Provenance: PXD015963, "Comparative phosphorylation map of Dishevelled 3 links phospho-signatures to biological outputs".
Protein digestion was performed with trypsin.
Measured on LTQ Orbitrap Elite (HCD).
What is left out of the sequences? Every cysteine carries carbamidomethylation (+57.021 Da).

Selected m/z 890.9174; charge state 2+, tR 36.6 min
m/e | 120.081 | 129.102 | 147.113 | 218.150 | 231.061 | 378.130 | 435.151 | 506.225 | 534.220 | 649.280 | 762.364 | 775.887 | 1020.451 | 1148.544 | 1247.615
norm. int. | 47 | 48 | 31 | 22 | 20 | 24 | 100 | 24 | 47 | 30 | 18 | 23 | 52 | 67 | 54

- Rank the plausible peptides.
  DDFGVVKEEISDDNAK, probability 0.99

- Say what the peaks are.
  147.113 (y1 +K); 218.150 (y2 +A); 649.280 (y6); 762.364 (y7 +I); 1020.451 (y9 +EE); 1148.544 (y10 +K); 1247.615 (y11 +V); 775.887 (y14^2 +FGV); 231.061 (b2 +DD); 378.130 (b3 +F); 435.151 (b4 +G); 534.220 (b5 +V); 129.102 (y1-H2O); 506.225 (a5); 120.081 (Imm-F)